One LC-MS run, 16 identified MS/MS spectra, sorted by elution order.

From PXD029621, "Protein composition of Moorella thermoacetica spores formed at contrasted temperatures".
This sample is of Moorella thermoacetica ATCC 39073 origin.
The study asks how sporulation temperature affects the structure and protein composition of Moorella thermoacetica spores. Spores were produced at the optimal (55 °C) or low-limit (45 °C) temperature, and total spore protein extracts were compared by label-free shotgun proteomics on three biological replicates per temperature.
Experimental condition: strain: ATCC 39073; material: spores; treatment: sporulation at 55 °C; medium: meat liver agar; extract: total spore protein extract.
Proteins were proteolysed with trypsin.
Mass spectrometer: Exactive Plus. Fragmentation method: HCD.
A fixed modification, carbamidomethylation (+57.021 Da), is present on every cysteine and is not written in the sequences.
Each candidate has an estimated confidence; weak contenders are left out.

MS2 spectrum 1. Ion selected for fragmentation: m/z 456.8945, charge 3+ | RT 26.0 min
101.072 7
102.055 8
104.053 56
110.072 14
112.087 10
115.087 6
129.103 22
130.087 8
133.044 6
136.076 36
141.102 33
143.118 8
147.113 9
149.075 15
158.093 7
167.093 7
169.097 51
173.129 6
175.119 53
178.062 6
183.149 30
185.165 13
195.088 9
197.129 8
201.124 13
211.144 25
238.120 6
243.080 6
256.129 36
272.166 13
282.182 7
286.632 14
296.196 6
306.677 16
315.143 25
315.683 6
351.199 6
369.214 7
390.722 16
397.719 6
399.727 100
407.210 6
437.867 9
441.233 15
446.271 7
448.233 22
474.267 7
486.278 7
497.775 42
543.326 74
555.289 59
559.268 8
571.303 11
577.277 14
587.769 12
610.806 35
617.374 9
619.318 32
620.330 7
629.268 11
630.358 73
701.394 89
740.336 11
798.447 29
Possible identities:
1. MQDLSYQATRR (confidence 99%)
Formula: C56H93N19O19S
Explained intensity: 28%
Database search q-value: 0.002
Protein match: Xylose isomerase (Moth_2026, Q2RGW7)
Order not shown by the fragments: Y6-R10
Annotation: 101.072 -> immonium Q, 104.053 -> immonium M, 112.087 -> immonium R-NH3, 136.076 -> immonium Y, 158.093 -> y1-NH3+, 175.119 -> y1+, 243.080 -> b2-NH3+, 397.719 -> y6++, 441.233 -> y7++, 486.278 -> y4-NH3+, 497.775 -> y8++, 555.289 -> y9++, 610.806 -> y10-NH3++, 619.318 -> y10++

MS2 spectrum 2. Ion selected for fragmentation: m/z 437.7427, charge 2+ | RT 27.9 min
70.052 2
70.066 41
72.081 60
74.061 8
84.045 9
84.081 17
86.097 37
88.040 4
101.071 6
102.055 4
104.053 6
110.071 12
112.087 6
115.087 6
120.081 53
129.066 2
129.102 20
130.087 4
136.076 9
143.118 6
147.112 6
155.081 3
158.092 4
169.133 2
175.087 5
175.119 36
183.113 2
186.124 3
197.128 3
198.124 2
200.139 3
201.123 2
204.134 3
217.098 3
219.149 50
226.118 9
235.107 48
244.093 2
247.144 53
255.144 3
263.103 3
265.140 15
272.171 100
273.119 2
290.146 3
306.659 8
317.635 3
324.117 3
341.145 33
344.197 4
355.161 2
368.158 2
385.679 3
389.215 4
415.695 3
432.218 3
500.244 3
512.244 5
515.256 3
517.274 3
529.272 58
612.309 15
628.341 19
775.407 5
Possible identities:
1. VFVPQER (confidence 99%)
Formula: C40H63N11O11
Explained intensity: 52%
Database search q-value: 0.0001
Order not shown by the fragments: Q5-E6
Annotation: 70.066 -> immonium P, 72.081 -> immonium V, 84.045 -> immonium E-H2O, 101.071 -> immonium Q, 102.055 -> immonium E, 112.087 -> immonium R-NH3, 120.081 -> immonium F, 158.092 -> y1-NH3+, 169.133 -> int(VP-CO), 175.119 -> y1+, 197.128 -> int(VP), 198.124 -> int(PQ-CO), 219.149 -> a2+, 226.118 -> int(PQ), 247.144 -> b2+, 265.140 -> y4++, 344.197 -> int(FVP), 355.161 -> int(PQE), 432.218 -> y3+, 512.244 -> y4-NH3+, 529.272 -> y4+, 628.341 -> y5+, 775.407 -> y6+

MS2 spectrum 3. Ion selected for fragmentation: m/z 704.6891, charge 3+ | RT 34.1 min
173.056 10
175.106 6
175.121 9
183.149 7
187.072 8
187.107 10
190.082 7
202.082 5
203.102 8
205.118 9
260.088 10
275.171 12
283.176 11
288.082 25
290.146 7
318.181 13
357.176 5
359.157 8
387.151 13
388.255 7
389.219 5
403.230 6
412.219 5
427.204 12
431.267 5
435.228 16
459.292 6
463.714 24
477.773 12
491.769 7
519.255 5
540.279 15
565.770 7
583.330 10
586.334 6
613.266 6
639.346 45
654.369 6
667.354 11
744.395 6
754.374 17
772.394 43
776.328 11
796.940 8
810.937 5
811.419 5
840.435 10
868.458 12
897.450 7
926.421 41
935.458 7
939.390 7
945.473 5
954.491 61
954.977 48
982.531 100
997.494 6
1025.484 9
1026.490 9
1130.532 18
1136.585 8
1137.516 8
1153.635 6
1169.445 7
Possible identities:
1. TTNLRGEPLPGKEGAVDGDVS (confidence 90%)
Formula: C88H146N26O34
Explained intensity: 42%
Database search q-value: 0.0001
Protein match: Putative sulfite reductase-associated electron transfer protein DsrK (Moth_1606, Q2RI27)
Order not shown by the fragments: N3-R5, G6-E7, P10-V16, G18-D19, V20-S21
Annotation: 173.056 -> int(DG), 175.106 -> a2+, 187.072 -> int(GE), 187.107 -> y2-H2O+, 203.102 -> b2+, 205.118 -> y2+, 283.176 -> int(PGK), 288.082 -> int(DGD), 357.176 -> int(EGAV), 359.157 -> y4-H2O+, 387.151 -> int(VDGD), 412.219 -> b4-H2O+, 435.228 -> b8++, 491.769 -> b9++, 540.279 -> int(PGKEGA), 565.770 -> y12++, 586.334 -> b5+, 744.395 -> a7+, 772.394 -> b7+, 810.937 -> b16++, 868.458 -> b17++, 945.473 -> b19-H2O++, 982.531 -> b9+, 997.494 -> y20-NH3++, 1130.532 -> y12+

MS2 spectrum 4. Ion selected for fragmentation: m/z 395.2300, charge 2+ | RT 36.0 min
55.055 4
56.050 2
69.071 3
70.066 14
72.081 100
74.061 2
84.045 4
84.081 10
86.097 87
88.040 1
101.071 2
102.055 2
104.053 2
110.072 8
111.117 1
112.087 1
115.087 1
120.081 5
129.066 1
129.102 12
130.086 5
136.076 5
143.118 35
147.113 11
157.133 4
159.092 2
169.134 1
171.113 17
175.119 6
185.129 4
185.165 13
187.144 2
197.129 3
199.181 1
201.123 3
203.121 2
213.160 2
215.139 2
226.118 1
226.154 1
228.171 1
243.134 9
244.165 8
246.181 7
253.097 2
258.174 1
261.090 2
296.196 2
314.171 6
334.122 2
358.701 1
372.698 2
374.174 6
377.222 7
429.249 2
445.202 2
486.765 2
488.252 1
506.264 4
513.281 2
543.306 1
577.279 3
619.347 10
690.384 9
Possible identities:
1. VALEMVK (confidence 99%)
Formula: C35H64N8O10S
Explained intensity: 75%
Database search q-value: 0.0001
Order not shown by the fragments: none
Annotation: 72.081 -> immonium V, 84.045 -> immonium E-H2O, 84.081 -> immonium K-NH3, 86.097 -> immonium L/I, 102.055 -> immonium E, 104.053 -> immonium M, 129.102 -> y1-H2O+, 130.086 -> y1-NH3+, 143.118 -> a2+, 147.113 -> y1+, 157.133 -> int(AL-CO), 171.113 -> b2+, 185.129 -> int(AL), 215.139 -> int(LE-CO), 228.171 -> y2-H2O+, 243.134 -> int(LE), 246.181 -> y2+, 261.090 -> int(EM), 314.171 -> int(ALE), 374.174 -> int(LEM), 377.222 -> y3+, 488.252 -> y4-H2O+, 506.264 -> y4+, 619.347 -> y5+, 690.384 -> y6+

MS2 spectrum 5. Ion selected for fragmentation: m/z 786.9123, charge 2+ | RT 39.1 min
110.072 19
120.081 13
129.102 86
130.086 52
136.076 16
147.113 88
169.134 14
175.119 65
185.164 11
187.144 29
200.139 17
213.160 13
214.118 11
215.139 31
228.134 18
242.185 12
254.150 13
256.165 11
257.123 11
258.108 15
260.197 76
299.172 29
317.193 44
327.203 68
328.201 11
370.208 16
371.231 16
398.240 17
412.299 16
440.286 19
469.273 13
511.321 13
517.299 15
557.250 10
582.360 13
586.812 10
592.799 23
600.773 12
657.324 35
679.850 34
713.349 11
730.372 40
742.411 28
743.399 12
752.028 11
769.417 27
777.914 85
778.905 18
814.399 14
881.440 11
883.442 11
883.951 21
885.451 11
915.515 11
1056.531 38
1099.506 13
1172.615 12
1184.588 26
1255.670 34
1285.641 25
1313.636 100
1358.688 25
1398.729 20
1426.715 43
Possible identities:
1. LTGEQERLEQELK (confidence 99%)
Formula: C66H113N19O25
Explained intensity: 58%
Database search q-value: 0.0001
Order not shown by the fragments: G3-E4, Q5-E6, L8-E9
Annotation: 129.102 -> y1-H2O+, 130.086 -> y1-NH3+, 147.113 -> y1+, 187.144 -> a2+, 215.139 -> b2+, 242.185 -> y2-H2O+, 254.150 -> b3-H2O+, 258.108 -> int(EQ), 260.197 -> y2+, 371.231 -> y3-H2O+, 517.299 -> y4+, 586.812 -> y9++, 592.799 -> b10++, 657.324 -> b11++, 679.850 -> y11++, 730.372 -> y12++, 777.914 -> parent-H2O++, 814.399 -> b7+, 915.515 -> y7+, 1056.531 -> b9+, 1172.615 -> y9+, 1184.588 -> b10+, 1285.641 -> a11+, 1313.636 -> b11+, 1358.688 -> y11+, 1398.729 -> a12+, 1426.715 -> b12+

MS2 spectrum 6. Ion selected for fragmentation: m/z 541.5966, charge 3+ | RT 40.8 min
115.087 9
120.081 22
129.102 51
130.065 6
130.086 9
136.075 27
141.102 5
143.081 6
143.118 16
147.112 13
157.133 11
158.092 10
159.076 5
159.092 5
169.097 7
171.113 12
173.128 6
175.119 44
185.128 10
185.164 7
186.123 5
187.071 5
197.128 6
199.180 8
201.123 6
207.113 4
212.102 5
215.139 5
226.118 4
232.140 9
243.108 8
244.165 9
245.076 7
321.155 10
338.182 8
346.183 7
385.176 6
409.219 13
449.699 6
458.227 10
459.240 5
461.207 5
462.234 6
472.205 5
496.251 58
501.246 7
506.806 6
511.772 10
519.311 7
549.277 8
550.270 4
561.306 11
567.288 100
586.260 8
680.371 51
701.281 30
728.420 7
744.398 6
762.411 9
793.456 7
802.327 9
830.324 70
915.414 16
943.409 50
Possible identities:
1. GGREGEDELLASAYR (confidence 99%)
Formula: C67H107N21O26
Explained intensity: 61%
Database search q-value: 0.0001
Order not shown by the fragments: G1-E6
Annotation: 136.075 -> immonium Y, 157.133 -> int(LA-CO), 158.092 -> y1-NH3+, 159.076 -> int(AS), 175.119 -> y1+, 185.128 -> int(LA), 187.071 -> int(EG), 245.076 -> int(ED), 321.155 -> y2-NH3+, 338.182 -> y2+, 409.219 -> y3+, 472.205 -> b9++, 496.251 -> y4+, 549.277 -> y5-H2O+, 567.288 -> y5+, 586.260 -> b6+, 680.371 -> y6+, 701.281 -> b7+, 793.456 -> y7+, 802.327 -> a8+, 830.324 -> b8+, 915.414 -> a9+, 943.409 -> b9+

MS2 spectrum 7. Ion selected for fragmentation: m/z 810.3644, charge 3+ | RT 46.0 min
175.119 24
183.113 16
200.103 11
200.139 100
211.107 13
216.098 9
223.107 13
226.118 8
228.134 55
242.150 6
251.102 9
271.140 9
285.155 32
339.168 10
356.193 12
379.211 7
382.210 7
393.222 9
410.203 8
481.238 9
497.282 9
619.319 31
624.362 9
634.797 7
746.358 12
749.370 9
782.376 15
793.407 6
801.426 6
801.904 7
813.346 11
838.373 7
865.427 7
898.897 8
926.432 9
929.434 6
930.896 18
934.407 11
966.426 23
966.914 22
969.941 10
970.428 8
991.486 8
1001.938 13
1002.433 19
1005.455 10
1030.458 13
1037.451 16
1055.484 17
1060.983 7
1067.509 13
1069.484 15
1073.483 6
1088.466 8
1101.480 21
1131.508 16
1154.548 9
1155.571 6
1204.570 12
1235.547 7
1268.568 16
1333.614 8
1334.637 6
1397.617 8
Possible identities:
1. NLGAAAAGENYEHTTM[+15.9949]YPEFAR (confidence 99%)
Formula: C105H153N29O36S
Explained intensity: 67%
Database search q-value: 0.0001
Order not shown by the fragments: N1-L2, G8-Y11, P18-E19, F20-A21
Annotation: 175.119 -> y1+, 200.103 -> int(GAA), 200.139 -> a2+, 211.107 -> b2-NH3+, 228.134 -> b2+, 242.150 -> int(LGA), 271.140 -> int(GAAA), 285.155 -> b3+, 339.168 -> b4-NH3+, 356.193 -> b4+, 393.222 -> y3+, 410.203 -> b5-NH3+, 481.238 -> b6-NH3+, 619.319 -> y5+, 634.797 -> y10++, 782.376 -> y6+, 898.897 -> y15-CH4SO++, 929.434 -> y7+, 930.896 -> y15++, 966.426 -> y16++, 1001.938 -> y17++, 1002.433 -> y17++ isotope, 1005.455 -> y18-CH4SO++, 1030.458 -> y8+, 1037.451 -> y18++, 1067.509 -> y9-CH4SO+, 1069.484 -> y20-CH4SO++, 1101.480 -> y20++, 1131.508 -> y9+, 1204.570 -> y10-CH4SO+, 1268.568 -> y10+, 1333.614 -> y11-CH4SO+, 1397.617 -> y11+

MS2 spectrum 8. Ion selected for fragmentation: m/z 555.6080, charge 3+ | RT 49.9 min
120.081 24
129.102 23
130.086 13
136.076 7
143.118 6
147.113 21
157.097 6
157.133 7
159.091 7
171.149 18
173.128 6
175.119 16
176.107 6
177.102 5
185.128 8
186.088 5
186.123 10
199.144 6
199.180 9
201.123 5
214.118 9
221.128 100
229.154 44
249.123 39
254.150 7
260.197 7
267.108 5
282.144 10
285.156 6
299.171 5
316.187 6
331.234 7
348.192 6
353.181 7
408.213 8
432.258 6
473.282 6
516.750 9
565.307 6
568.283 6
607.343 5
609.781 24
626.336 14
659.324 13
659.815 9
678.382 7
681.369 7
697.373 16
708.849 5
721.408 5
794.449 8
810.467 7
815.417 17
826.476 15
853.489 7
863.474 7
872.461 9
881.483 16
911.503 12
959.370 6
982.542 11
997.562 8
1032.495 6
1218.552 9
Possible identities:
1. TFVVGECGHAFEALK (confidence 99%)
Formula: C75H113N19O22S
Explained intensity: 48%
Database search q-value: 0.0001
Order not shown by the fragments: T1-F2, G5-E6, G8-H9, F11-E12
Annotation: 120.081 -> immonium F, 129.102 -> y1-H2O+, 130.086 -> y1-NH3+, 147.113 -> y1+, 157.097 -> int(VG), 157.133 -> int(AL-CO), 171.149 -> int(VV-CO), 185.128 -> int(AL), 199.144 -> int(VV), 221.128 -> a2+, 249.123 -> b2+, 260.197 -> y2+, 331.234 -> y3+, 348.192 -> b3+, 516.750 -> y9++, 607.343 -> y5+, 609.781 -> y11++, 678.382 -> y6+, 708.849 -> y13++, 872.461 -> y8+, 1032.495 -> y9+, 1218.552 -> y11+

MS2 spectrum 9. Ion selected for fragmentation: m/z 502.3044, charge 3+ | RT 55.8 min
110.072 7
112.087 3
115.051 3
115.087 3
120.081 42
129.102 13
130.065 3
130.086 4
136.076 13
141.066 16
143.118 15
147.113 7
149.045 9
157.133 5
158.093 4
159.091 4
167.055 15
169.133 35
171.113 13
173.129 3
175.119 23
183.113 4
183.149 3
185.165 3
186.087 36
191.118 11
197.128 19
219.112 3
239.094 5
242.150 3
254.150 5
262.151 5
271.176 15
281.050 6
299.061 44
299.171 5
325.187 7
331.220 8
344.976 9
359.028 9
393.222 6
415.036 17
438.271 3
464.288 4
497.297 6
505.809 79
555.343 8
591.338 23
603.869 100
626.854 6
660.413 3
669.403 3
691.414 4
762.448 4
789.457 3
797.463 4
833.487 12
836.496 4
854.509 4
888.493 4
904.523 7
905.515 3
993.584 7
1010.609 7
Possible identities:
1. GGALPVPVQIIERR (confidence 99%)
Formula: C67H117N21O18
Explained intensity: 44%
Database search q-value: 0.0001
Order not shown by the fragments: P7-V8, Q9-E12
Annotation: 112.087 -> immonium R-NH3, 115.051 -> b2+, 158.093 -> a3+, 175.119 -> y1+, 186.087 -> b3+, 242.150 -> int(GAL), 271.176 -> a4+, 299.171 -> b4+, 325.187 -> int(PVQ), 331.220 -> y2+, 438.271 -> int(PVQI), 464.288 -> y12+++, 497.297 -> y8-NH3++, 505.809 -> y8++, 555.343 -> y9++, 603.869 -> y10++, 660.413 -> y11++, 669.403 -> y5-NH3+, 691.414 -> b8+, 797.463 -> y6-NH3+, 993.584 -> y8-NH3+, 1010.609 -> y8+

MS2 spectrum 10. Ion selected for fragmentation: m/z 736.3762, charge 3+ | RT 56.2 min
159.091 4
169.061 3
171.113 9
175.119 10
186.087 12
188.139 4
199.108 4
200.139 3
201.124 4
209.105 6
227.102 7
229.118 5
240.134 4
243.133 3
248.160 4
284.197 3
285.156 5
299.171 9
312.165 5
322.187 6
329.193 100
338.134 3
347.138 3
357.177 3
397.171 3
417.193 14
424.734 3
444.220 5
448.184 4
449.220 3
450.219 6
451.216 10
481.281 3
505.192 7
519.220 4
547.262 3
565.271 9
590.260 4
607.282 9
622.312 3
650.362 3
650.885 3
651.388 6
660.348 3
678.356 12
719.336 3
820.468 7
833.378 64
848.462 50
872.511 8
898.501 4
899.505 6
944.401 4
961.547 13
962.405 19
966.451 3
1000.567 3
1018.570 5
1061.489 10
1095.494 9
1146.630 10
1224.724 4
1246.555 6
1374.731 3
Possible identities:
1. AHLQDIGIIGQVEPEYDPGR (confidence 99%)
Formula: C97H151N27O32
Explained intensity: 75%
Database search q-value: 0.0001
Order not shown by the fragments: A1-H2, Q4-D5, G7-I8, V12-E13, P14-E15, P18-G19
Annotation: 171.113 -> int(IG), 175.119 -> y1+, 186.087 -> int(GQ), 199.108 -> int(EP-CO), 201.124 -> int(DI-CO), 209.105 -> b2+, 227.102 -> int(EP), 229.118 -> int(DI), 284.197 -> int(IGI), 285.156 -> int(GQV), 299.171 -> int(IGQ), 312.165 -> y3-NH3+, 322.187 -> b3+, 329.193 -> y3+, 357.177 -> int(LQD), 417.193 -> y7++, 424.734 -> b8++, 444.220 -> y4+, 481.281 -> b9++, 505.192 -> int(PEYD), 547.262 -> b5-H2O+, 565.271 -> b5+, 590.260 -> y5-NH3+, 607.282 -> y5+, 650.362 -> a6+, 660.348 -> b6-H2O+, 678.356 -> b6+, 820.468 -> a8+, 833.378 -> y7+, 848.462 -> b8+, 961.547 -> b9+, 1018.570 -> b10+, 1061.489 -> y9+, 1146.630 -> b11+, 1374.731 -> b13+

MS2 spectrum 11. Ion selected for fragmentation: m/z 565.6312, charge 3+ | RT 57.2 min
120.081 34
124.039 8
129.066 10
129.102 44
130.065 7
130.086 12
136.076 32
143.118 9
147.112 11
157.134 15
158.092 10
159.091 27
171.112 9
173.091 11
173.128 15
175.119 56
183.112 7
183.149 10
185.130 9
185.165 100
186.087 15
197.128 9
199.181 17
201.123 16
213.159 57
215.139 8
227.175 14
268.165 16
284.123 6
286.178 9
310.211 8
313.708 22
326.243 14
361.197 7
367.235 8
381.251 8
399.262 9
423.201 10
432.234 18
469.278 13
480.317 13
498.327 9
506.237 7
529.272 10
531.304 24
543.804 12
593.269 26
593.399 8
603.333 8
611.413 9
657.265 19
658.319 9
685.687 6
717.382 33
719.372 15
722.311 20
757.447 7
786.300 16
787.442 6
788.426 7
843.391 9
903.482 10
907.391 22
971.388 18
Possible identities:
1. IVILTALGQESM[+15.9949]TM[+15.9949]R (confidence 99%)
Formula: C71H127N19O24S2
Explained intensity: 39%
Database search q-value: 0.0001
Order not shown by the fragments: I1-V2, L4-A6, G8-E10, S11-M12, T13-M14
Annotation: 158.092 -> y1-NH3+, 175.119 -> y1+, 185.165 -> a2+, 213.159 -> b2+, 268.165 -> int(LTA-H2O), 286.178 -> int(LTA), 326.243 -> b3+, 399.262 -> int(ILTA), 423.201 -> y3+, 506.237 -> y4-CH4SO+, 593.269 -> y5-CH4SO+, 593.399 -> b6-H2O+, 611.413 -> b6+, 657.265 -> y5+, 722.311 -> y6-CH4SO+, 907.391 -> y8-CH4SO+, 971.388 -> y8+

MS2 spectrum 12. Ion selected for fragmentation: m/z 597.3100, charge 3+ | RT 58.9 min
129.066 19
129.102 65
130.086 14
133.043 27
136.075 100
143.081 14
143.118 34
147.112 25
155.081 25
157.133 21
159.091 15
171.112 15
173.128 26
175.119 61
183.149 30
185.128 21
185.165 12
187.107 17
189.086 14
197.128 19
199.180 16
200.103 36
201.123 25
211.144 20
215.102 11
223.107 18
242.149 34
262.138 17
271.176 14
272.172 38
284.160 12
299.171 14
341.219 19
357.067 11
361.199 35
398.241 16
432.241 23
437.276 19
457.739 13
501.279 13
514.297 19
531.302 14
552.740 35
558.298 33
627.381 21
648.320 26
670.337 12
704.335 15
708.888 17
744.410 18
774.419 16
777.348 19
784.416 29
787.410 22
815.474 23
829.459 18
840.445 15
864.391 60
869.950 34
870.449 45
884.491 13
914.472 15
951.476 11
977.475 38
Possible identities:
1. GAAVAAASTILSESEAVDK (confidence 99%)
Formula: C75H128N20O30
Explained intensity: 26%
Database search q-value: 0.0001
Order not shown by the fragments: G1-A2, A5-I10, S12-E13, S14-E15, A16-V17
Annotation: 129.066 -> b2+, 129.102 -> y1-H2O+, 130.086 -> y1-NH3+, 147.112 -> y1+, 200.103 -> b3+, 242.149 -> int(AAV), 262.138 -> y2+, 271.176 -> a4+, 299.171 -> b4+, 432.241 -> y4+, 648.320 -> y6+, 787.410 -> y16-NH3++, 864.391 -> y8+, 977.475 -> y9+

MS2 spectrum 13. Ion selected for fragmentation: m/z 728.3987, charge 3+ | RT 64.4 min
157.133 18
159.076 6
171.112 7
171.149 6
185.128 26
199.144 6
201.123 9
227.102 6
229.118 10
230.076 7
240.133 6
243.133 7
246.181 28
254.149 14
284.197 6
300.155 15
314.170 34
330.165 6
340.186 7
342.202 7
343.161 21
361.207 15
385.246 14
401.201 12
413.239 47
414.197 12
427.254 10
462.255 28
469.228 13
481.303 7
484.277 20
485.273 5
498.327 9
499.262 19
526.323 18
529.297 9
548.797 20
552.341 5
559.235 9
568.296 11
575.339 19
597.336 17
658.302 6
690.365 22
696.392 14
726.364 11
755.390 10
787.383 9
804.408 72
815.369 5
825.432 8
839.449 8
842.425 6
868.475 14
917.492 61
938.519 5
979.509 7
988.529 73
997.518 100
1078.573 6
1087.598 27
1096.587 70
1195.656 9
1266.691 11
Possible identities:
1. ASLEKPELEVVAINDITDVK (confidence 99%)
Formula: C96H163N23O34
Explained intensity: 75%
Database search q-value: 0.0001
Order not shown by the fragments: A1-S2, L3-E4, P6-E7, V19-K20
Annotation: 157.133 -> int(AI-CO), 159.076 -> b2+, 171.112 -> int(VA), 171.149 -> int(VV-CO), 185.128 -> int(AI), 199.144 -> int(VV), 201.123 -> int(SL), 227.102 -> int(PE), 229.118 -> int(EV), 230.076 -> int(ND), 243.133 -> int(LE), 246.181 -> y2+, 254.149 -> b3-H2O+, 284.197 -> int(VAI), 330.165 -> int(SLE), 340.186 -> int(PEL), 342.202 -> int(LEV), 343.161 -> int(IND), 361.207 -> y3+, 401.201 -> b4+, 414.197 -> int(AIND), 462.255 -> y4+, 469.228 -> int(PELE), 499.262 -> b9++, 529.297 -> b5+, 548.797 -> b10++, 568.296 -> int(PELEV), 575.339 -> y5+, 690.365 -> y6+, 755.390 -> b7+, 787.383 -> y7-NH3+, 804.408 -> y7+, 868.475 -> b8+, 917.492 -> y8+, 979.509 -> b9-H2O+, 988.529 -> y9+, 997.518 -> b9+, 1078.573 -> b10-H2O+, 1087.598 -> y10+, 1096.587 -> b10+, 1195.656 -> b11+, 1266.691 -> b12+

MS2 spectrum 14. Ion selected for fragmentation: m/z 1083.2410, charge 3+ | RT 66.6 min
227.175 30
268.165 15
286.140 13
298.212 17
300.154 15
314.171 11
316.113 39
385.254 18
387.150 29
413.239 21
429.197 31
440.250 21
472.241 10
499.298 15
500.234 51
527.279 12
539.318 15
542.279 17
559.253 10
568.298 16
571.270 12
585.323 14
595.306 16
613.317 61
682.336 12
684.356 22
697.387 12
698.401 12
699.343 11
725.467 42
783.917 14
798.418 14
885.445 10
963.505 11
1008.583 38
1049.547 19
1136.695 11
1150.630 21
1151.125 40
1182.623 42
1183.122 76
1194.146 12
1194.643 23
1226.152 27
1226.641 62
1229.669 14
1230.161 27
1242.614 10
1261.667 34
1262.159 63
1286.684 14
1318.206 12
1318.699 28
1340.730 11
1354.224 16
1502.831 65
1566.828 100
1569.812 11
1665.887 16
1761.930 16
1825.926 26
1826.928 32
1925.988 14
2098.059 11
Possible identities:
1. LLADEAIASPAVTAVCVPEGM[+15.9949]KPADIINPLR (confidence 99%)
Formula: C142H239N37O45S2
Explained intensity: 69%
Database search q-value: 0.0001
Order not shown by the fragments: A8-S9, P10-V15, P18-E19, G20-K22, P23-D25, P29-R31
Annotation: 227.175 -> b2+, 268.165 -> int(PAV), 298.212 -> b3+, 300.154 -> int(LAD), 314.171 -> int(EAI), 316.113 -> int(ADE), 385.254 -> y3+, 387.150 -> int(ADEA), 413.239 -> b4+, 429.197 -> int(LADE), 440.250 -> int(PAVTA), 499.298 -> y4+, 539.318 -> int(PAVTAV), 542.279 -> b5+, 559.253 -> int(PEGM[+15.9949]K), 585.323 -> a6+, 595.306 -> b6-H2O+, 613.317 -> b6+, 725.467 -> y6+, 783.917 -> y14++, 963.505 -> b10-H2O+, 1008.583 -> y9+, 1150.630 -> y22-CH4SO++, 1151.125 -> y22-CH4SO++ isotope, 1182.623 -> y22++, 1183.122 -> y22++ isotope, 1261.667 -> y24++, 1262.159 -> y24++ isotope, 1318.206 -> y25++, 1318.699 -> y25++ isotope, 1340.730 -> y12+, 1502.831 -> y14-CH4SO+, 1566.828 -> y14+, 1665.887 -> y15+, 1761.930 -> y16-CH4SO+, 1825.926 -> y16+, 1826.928 -> y16+ isotope

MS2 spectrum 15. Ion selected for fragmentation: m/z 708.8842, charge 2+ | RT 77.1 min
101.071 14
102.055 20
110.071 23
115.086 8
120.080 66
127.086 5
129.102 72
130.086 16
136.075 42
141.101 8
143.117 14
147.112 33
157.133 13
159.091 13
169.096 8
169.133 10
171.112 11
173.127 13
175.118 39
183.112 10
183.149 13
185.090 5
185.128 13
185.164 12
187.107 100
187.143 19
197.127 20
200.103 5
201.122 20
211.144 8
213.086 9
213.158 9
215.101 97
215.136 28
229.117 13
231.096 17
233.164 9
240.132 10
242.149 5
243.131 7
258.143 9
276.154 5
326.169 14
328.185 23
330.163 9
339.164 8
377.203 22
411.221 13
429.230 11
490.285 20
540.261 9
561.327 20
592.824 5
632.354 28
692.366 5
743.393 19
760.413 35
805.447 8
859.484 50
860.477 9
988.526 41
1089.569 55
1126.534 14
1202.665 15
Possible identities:
1. DVLTEVQAALTEK (confidence 99%)
Formula: C61H105N15O23
Explained intensity: 70%
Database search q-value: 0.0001
Order not shown by the fragments: D1-V2
Annotation: 101.071 -> immonium Q, 102.055 -> immonium E, 129.102 -> y1-H2O+, 130.086 -> y1-NH3+, 147.112 -> y1+, 157.133 -> int(AL-CO), 185.128 -> int(AL), 185.164 -> int(VL-CO), 187.107 -> a2+, 187.143 -> int(LT-CO), 197.127 -> int(LT-H2O), 200.103 -> int(QA), 201.122 -> int(EV-CO), 213.086 -> int(TE-H2O), 213.158 -> int(VL), 215.101 -> b2+, 215.136 -> int(LT), 229.117 -> int(EV), 231.096 -> int(TE), 258.143 -> y2-H2O+, 276.154 -> y2+, 328.185 -> b3+, 330.163 -> int(TEV), 377.203 -> y3+, 411.221 -> b4-H2O+, 429.230 -> b4+, 490.285 -> y4+, 540.261 -> b5-H2O+, 561.327 -> y5+, 592.824 -> y11-H2O++, 632.354 -> y6+, 743.393 -> y7-NH3+, 760.413 -> y7+, 859.484 -> y8+, 988.526 -> y9+, 1089.569 -> y10+, 1202.665 -> y11+

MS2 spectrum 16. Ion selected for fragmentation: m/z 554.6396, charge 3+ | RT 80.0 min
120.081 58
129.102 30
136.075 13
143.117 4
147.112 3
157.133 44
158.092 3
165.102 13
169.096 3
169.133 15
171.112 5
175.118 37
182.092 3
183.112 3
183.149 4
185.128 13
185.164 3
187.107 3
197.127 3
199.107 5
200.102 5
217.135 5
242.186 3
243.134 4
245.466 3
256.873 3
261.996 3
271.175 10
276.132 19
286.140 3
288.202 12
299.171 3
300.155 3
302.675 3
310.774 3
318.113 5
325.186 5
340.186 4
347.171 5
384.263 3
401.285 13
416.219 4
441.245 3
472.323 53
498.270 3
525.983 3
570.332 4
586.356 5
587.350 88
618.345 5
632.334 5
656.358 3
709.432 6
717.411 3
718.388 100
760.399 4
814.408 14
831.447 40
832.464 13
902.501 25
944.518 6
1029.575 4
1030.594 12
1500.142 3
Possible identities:
1. LKENFQALMDALLR (confidence 98%)
Formula: C74H124N20O21S
Explained intensity: 73%
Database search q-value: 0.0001
Order not shown by the fragments: L1-K2, E3-F5
Annotation: 120.081 -> immonium F, 157.133 -> int(AL-CO), 158.092 -> y1-NH3+, 175.118 -> y1+, 185.128 -> int(AL), 200.102 -> int(QA), 242.186 -> b2+, 271.175 -> y2-NH3+, 276.132 -> int(FQ), 288.202 -> y2+, 300.155 -> int(DAL), 318.113 -> int(MDA), 347.171 -> int(FQA), 384.263 -> y3-NH3+, 401.285 -> y3+, 416.219 -> b7++, 472.323 -> y4+, 587.350 -> y5+, 632.334 -> b5+, 718.388 -> y6+, 760.399 -> b6+, 814.408 -> b7-NH3+, 831.447 -> parent++, 902.501 -> y8+, 944.518 -> b8+